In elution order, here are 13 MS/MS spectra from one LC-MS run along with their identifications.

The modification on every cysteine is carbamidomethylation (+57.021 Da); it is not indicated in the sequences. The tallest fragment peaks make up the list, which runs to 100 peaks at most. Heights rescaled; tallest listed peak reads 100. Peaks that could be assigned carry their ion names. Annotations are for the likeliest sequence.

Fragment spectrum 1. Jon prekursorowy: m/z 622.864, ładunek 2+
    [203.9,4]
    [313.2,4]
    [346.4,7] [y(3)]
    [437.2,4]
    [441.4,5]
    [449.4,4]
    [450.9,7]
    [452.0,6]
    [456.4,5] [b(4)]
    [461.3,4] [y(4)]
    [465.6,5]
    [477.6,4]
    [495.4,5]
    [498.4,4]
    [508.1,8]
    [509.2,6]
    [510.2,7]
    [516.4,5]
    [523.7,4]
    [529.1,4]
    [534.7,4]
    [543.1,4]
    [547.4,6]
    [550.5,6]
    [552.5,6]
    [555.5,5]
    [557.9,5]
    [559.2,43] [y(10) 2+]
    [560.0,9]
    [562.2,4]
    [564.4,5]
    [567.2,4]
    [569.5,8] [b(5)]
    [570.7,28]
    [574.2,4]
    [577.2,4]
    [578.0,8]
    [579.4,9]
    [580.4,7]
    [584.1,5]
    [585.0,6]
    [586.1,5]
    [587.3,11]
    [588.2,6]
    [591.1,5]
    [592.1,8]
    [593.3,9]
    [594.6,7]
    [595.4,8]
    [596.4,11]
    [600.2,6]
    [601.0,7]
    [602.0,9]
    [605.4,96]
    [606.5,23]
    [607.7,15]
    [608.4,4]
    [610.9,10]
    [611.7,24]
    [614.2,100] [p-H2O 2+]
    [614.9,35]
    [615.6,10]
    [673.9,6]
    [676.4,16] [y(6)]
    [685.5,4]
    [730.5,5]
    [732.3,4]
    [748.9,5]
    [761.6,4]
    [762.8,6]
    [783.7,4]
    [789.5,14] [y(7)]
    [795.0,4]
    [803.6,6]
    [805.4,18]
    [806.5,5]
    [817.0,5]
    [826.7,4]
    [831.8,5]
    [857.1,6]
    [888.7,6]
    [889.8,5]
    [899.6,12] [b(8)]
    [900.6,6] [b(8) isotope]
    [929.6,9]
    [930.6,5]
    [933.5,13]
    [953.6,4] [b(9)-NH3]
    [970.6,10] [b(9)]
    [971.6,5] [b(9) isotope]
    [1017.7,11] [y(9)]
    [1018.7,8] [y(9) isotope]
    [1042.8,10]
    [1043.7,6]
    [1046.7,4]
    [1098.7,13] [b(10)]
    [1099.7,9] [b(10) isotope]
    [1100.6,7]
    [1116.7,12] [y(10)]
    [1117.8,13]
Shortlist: {"KVEVINTDAKK": "almost certain, 99%"}
Theoretical neutral mass: 1243.7136 Da; Share of listed intensity explained: 29%

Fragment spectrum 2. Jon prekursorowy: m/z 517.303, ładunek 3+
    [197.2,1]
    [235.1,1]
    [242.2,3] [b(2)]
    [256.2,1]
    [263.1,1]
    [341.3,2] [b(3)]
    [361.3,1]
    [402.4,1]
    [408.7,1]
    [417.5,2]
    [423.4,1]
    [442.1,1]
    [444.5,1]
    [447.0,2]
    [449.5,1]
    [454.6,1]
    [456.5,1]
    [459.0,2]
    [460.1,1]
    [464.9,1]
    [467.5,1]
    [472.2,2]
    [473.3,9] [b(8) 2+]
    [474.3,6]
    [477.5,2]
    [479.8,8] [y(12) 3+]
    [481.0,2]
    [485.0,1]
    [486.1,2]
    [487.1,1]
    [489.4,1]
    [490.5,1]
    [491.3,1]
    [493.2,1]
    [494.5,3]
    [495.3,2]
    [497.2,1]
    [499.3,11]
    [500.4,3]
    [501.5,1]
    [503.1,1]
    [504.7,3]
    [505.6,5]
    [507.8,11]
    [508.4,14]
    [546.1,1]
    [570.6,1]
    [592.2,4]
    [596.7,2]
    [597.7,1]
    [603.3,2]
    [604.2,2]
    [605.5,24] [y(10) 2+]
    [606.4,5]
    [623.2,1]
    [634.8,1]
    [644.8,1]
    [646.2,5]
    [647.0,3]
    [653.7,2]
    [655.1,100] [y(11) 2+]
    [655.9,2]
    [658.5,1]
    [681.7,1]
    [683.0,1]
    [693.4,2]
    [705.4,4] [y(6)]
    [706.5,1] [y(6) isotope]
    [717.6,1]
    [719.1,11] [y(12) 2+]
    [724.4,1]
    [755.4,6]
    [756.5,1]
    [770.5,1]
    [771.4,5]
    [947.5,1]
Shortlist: {"IKVYVNKVEQTTK": "almost certain, 99%"}
Theoretical neutral mass: 1548.8875 Da; Share of listed intensity explained: 51%

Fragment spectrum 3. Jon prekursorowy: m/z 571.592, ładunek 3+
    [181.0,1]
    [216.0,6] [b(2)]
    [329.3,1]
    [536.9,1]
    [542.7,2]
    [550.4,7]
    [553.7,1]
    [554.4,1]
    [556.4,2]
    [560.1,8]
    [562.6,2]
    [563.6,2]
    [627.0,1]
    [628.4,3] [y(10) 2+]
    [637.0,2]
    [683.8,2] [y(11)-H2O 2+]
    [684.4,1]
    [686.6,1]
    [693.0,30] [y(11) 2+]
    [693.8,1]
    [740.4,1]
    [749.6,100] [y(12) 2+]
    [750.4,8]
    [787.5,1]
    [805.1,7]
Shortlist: {"SQIEETESDFDREK": "highly likely, 90%"}
Theoretical neutral mass: 1711.7537 Da; Share of listed intensity explained: 73%

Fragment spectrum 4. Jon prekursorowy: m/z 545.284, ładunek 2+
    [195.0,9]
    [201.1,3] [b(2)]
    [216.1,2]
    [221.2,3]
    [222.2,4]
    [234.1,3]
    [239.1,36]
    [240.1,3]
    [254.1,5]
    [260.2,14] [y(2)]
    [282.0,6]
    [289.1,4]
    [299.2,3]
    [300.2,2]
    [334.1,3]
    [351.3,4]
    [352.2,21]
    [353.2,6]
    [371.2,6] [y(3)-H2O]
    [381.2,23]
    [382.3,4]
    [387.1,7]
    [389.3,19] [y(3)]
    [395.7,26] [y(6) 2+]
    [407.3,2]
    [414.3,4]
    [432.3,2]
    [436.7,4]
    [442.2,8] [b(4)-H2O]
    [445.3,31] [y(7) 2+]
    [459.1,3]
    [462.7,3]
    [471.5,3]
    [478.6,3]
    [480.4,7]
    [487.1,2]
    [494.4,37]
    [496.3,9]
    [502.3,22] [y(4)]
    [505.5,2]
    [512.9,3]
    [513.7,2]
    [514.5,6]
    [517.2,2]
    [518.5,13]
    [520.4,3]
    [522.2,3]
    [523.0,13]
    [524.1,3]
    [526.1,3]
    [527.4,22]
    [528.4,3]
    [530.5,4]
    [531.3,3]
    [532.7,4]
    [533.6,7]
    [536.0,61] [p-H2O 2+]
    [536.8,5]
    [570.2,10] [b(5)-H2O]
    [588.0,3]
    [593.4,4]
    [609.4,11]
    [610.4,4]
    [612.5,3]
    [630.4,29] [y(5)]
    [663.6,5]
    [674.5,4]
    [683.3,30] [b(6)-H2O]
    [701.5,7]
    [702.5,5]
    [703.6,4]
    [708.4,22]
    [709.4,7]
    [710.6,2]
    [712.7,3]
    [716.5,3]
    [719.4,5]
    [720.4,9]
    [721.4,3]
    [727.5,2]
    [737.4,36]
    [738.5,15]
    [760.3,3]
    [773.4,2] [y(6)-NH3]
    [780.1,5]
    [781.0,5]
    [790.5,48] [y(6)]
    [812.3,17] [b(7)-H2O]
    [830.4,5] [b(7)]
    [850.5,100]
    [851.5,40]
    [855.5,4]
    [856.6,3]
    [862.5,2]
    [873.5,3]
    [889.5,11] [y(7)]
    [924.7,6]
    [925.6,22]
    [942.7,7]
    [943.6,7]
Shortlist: {"EAVCQLEIK": "almost certain, 99%"}
Theoretical neutral mass: 1088.5536 Da; Share of listed intensity explained: 33%

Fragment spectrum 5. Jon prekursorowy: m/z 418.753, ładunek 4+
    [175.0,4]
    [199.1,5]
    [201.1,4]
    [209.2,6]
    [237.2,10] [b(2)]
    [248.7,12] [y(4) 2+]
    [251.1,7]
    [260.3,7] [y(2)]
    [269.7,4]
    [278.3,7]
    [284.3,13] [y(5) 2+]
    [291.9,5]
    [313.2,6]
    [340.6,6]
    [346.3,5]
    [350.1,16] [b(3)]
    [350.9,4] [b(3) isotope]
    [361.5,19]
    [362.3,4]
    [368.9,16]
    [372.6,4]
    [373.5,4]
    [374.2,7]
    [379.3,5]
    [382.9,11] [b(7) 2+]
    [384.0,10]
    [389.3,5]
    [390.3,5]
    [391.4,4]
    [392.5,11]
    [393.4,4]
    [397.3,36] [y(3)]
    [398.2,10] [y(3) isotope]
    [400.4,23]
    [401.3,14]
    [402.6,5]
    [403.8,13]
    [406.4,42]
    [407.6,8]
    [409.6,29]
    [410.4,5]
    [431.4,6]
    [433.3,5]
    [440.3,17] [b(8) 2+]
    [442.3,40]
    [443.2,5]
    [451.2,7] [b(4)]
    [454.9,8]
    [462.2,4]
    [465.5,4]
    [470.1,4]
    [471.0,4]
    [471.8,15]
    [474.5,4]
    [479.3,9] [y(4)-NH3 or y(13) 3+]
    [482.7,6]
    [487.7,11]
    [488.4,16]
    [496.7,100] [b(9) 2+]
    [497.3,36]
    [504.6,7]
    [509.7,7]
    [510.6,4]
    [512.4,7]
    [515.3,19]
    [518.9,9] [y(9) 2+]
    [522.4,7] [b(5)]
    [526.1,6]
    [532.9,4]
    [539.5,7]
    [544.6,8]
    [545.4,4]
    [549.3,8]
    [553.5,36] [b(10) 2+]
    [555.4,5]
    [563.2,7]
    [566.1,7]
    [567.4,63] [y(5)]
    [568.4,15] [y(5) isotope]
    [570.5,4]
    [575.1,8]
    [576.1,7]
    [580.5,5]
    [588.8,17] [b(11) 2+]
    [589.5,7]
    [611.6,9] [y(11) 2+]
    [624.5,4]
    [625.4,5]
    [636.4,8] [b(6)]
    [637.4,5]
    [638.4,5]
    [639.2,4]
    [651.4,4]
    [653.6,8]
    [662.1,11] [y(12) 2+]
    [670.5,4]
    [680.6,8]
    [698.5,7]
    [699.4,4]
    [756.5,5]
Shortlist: {"HVITANKDLLAVHLK": "almost certain, 99%"}
Theoretical neutral mass: 1670.9832 Da; Share of listed intensity explained: 39%

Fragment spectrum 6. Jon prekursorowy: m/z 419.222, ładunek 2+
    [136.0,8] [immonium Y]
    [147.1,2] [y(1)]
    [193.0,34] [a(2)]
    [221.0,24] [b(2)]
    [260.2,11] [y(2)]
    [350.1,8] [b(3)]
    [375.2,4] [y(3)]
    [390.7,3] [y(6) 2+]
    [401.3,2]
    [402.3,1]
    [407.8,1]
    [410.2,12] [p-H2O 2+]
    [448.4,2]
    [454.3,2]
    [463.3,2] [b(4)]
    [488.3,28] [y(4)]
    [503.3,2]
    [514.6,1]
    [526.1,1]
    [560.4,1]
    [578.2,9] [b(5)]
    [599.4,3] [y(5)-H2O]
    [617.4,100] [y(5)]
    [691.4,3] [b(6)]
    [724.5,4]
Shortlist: {"GYELDIK": "almost certain, 99%"}
Theoretical neutral mass: 836.4280 Da; Share of listed intensity explained: 93%

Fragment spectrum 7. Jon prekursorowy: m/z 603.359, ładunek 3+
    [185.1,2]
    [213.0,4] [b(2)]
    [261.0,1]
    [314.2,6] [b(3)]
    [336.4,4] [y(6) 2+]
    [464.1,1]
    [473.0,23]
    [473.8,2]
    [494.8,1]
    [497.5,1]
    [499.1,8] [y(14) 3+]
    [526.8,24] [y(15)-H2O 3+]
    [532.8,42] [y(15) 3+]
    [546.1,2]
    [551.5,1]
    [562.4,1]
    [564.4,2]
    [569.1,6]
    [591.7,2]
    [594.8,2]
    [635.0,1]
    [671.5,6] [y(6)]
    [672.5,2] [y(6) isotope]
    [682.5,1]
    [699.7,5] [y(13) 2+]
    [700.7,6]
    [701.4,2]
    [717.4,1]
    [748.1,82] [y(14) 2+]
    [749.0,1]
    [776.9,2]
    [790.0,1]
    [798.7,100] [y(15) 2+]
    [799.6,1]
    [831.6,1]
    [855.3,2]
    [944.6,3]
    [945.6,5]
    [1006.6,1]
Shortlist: {"VITPELNGSILPGITRK": "highly likely, 90%"}
Theoretical neutral mass: 1807.0567 Da; Share of listed intensity explained: 79%

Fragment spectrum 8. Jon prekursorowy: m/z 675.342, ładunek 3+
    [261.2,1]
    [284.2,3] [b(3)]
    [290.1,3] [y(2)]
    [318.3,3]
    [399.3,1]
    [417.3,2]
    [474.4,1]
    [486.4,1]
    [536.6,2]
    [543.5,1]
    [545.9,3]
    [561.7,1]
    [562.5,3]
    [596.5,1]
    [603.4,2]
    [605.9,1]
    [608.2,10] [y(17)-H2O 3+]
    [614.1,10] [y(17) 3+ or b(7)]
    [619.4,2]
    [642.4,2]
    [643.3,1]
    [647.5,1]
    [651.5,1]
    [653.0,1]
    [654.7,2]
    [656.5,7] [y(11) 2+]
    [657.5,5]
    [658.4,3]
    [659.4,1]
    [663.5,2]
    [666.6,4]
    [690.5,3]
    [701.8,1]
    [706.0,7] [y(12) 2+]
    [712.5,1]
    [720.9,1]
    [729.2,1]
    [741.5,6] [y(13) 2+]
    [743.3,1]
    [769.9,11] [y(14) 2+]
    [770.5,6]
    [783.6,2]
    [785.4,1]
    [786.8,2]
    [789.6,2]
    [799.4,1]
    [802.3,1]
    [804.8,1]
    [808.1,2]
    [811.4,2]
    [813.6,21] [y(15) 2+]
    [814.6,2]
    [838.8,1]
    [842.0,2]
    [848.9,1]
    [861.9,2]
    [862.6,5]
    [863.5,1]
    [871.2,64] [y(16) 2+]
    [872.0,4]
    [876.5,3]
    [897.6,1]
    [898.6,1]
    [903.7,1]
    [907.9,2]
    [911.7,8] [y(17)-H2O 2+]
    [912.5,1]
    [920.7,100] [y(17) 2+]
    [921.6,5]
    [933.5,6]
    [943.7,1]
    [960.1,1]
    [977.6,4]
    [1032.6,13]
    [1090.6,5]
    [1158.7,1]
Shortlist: {"ALVDSGAVTDAYIQAMKDR": "almost certain, 99%"}
Theoretical neutral mass: 2023.0044 Da; Share of listed intensity explained: 64%

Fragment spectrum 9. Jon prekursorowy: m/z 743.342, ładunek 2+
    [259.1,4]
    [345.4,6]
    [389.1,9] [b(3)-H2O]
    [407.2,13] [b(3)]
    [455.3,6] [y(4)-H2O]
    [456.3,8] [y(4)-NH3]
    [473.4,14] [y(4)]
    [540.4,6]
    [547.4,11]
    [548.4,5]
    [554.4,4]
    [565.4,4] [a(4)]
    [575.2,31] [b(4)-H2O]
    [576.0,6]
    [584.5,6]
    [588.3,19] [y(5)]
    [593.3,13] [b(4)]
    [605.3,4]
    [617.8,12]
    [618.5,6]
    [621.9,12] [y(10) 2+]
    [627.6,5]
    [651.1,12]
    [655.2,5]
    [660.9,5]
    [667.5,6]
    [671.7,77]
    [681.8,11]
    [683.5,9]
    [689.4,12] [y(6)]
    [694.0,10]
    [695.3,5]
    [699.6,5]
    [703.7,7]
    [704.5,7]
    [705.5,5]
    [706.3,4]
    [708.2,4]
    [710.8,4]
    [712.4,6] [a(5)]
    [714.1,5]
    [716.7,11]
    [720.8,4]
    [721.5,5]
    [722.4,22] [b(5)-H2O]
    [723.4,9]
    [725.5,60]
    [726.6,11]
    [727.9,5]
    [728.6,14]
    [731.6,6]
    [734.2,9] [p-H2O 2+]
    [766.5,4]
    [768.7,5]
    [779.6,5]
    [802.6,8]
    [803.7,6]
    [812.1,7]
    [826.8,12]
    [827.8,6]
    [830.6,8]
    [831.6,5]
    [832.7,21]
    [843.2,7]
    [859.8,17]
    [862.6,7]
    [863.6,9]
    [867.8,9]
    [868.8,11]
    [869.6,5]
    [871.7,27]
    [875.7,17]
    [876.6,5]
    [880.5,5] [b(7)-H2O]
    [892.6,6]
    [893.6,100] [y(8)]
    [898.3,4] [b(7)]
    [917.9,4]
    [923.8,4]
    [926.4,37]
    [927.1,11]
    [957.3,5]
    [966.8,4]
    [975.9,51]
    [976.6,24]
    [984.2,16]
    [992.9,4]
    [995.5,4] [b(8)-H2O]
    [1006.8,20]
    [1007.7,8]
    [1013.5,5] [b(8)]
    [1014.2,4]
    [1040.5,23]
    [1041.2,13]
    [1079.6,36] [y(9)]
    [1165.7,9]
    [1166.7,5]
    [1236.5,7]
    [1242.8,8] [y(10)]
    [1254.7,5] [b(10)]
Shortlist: {"ENYWFGTDQLGR": "almost certain, 99%"}
Theoretical neutral mass: 1484.6684 Da; Share of listed intensity explained: 29%

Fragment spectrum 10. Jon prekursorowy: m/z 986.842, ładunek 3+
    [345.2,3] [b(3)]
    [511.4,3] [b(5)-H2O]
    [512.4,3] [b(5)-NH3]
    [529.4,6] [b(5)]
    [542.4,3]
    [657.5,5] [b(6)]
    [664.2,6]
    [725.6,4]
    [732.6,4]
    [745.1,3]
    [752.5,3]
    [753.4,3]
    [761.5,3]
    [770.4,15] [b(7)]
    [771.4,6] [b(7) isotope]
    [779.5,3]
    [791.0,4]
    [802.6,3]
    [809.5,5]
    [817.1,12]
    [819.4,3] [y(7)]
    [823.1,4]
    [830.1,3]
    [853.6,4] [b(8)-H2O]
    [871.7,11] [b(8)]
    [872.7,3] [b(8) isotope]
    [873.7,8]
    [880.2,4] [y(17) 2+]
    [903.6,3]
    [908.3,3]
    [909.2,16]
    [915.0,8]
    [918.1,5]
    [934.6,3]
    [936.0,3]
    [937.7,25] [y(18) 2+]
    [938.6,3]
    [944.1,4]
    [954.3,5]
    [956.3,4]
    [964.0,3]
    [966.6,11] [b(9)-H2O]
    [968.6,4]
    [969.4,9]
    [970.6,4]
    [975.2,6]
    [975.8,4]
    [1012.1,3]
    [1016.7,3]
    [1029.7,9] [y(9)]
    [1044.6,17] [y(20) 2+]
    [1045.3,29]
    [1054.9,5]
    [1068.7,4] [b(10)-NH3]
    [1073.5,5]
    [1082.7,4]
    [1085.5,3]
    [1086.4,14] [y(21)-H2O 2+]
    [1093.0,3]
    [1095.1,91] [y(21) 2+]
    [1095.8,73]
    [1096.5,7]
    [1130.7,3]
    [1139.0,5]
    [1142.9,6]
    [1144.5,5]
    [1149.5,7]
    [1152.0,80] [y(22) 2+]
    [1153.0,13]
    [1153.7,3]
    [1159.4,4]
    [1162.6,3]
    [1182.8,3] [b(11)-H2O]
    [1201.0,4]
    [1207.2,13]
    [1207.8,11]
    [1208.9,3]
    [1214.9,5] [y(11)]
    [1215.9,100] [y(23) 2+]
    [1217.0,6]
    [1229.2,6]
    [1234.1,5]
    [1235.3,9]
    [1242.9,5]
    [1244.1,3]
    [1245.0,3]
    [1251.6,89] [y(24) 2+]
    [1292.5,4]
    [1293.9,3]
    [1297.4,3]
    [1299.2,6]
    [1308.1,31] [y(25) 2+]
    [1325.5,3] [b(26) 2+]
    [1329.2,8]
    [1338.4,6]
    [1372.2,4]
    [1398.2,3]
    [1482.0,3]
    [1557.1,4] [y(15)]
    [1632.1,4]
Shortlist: {"DTQLAQITLTDDSTGAIANPIHLSTAYK": "almost certain, 99%"}
Theoretical neutral mass: 2957.4982 Da; Share of listed intensity explained: 55%

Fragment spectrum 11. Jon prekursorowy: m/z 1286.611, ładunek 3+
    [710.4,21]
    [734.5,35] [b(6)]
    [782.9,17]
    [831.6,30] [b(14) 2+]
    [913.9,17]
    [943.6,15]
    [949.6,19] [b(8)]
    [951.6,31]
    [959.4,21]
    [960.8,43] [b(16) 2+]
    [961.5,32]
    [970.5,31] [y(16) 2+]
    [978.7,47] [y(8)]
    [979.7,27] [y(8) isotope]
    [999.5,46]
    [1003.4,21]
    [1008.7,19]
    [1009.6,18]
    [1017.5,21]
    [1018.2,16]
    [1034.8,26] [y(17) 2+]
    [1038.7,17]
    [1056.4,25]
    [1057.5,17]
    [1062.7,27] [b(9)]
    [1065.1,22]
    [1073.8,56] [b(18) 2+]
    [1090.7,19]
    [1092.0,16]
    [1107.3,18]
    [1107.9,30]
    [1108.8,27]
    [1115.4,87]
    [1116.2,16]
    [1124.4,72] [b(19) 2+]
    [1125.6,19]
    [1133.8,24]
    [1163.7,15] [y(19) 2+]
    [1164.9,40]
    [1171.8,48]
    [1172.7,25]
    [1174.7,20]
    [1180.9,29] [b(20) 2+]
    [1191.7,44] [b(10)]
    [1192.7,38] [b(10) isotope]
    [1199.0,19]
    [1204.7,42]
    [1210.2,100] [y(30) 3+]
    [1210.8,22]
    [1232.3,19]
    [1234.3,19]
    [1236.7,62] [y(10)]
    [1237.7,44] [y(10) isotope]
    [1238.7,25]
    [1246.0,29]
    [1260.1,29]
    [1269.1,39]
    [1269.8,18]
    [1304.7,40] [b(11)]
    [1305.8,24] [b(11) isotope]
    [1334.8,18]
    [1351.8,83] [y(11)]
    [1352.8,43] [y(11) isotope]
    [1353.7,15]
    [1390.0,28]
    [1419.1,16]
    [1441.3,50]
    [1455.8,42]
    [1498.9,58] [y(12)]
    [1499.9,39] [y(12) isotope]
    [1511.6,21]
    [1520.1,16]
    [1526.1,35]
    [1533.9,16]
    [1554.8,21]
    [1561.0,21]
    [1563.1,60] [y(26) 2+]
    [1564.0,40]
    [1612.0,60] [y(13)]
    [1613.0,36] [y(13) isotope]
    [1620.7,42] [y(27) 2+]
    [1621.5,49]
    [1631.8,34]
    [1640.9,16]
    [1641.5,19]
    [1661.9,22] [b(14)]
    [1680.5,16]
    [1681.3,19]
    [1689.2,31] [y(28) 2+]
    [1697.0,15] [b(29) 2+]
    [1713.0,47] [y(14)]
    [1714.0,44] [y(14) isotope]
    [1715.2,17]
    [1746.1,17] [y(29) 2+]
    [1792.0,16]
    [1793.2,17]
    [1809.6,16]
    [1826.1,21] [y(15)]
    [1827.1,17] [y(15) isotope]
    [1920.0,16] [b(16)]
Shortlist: {"TEHNHDSQLEINNEEELLTLFDEEGNEVLYRK": "almost certain, 99%"}
Theoretical neutral mass: 3856.8028 Da; Share of listed intensity explained: 48%

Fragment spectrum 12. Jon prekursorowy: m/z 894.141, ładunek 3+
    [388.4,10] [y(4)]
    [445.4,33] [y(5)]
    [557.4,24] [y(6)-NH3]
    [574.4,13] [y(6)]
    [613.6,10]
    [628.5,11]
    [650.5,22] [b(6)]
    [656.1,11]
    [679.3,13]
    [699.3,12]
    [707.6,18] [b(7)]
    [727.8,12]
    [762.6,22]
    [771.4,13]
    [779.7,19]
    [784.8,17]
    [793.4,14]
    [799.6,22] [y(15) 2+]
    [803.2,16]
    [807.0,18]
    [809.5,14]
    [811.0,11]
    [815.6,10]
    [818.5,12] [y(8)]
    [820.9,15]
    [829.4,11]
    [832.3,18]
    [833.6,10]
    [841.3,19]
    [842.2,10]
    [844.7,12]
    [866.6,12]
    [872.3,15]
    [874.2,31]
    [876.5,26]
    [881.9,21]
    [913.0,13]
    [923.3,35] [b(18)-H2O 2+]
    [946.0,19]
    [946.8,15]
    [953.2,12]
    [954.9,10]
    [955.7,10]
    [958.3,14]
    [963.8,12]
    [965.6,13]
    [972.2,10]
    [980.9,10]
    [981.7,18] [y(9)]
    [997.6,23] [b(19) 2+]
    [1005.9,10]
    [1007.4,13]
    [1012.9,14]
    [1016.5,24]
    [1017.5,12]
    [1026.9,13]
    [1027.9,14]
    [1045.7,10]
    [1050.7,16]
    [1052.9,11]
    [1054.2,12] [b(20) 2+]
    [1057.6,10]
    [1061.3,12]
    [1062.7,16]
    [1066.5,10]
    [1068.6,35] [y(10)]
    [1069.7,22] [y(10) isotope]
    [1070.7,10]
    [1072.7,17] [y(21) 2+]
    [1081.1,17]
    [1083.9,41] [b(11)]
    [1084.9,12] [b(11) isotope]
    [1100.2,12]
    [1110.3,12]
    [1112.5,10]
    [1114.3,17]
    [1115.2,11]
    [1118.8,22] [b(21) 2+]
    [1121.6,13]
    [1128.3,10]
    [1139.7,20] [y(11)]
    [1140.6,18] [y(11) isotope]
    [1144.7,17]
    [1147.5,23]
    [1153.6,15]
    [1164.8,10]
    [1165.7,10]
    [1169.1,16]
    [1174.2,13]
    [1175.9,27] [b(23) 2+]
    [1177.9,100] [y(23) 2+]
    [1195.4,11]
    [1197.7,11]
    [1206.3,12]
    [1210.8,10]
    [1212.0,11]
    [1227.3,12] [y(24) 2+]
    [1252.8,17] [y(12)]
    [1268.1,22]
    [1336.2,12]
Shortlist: {"LNVPLIGFTGAPFTLASYMIEGGPSK": "almost certain, 99%"}
Theoretical neutral mass: 2679.3982 Da; Share of listed intensity explained: 36%

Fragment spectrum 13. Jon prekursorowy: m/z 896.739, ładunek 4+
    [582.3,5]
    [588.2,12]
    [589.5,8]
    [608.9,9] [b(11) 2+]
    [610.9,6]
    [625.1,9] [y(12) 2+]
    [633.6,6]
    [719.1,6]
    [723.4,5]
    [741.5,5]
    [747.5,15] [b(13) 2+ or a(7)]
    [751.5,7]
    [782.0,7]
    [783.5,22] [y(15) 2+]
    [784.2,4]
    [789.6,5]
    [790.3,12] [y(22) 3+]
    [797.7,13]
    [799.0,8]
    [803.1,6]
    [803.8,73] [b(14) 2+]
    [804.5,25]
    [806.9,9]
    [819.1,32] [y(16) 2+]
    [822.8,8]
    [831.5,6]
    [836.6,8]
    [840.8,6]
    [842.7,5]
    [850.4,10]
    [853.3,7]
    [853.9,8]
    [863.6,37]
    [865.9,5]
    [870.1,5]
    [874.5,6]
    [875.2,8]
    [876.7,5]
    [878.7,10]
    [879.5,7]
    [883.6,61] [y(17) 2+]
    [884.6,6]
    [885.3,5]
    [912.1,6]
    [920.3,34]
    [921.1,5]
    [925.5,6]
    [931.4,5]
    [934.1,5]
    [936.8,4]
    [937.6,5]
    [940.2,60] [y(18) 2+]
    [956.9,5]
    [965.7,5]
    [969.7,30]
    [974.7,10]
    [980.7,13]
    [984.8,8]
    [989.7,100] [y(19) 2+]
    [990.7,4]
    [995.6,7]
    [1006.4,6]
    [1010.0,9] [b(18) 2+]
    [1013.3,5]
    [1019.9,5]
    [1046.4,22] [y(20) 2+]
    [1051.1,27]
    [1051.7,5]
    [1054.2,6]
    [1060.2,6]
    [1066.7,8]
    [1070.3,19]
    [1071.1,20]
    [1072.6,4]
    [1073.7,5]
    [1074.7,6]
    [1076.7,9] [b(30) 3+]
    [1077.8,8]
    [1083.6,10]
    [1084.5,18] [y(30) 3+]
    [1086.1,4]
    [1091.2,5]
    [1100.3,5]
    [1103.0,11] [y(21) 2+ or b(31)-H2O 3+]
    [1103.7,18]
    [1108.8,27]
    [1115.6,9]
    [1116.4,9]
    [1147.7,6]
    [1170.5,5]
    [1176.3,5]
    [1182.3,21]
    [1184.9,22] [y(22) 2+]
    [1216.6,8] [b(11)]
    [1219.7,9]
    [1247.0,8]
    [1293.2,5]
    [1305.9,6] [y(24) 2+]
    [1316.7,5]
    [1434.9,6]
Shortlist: {"FGEPSKEAQEIYNIVLEAETSAIQAIKPGIPLK": "almost certain, 99%"}
Theoretical neutral mass: 3582.9185 Da; Share of listed intensity explained: 40%

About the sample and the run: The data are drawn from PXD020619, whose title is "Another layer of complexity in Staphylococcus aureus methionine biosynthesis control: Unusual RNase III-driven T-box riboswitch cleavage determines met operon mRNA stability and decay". This one is from Staphylococcus aureus subsp. aureus str. Newman. Proteins were cut into peptides with trypsin. Fragmentation mode: CID. Fragment m/z values are accurate only to about 0.5.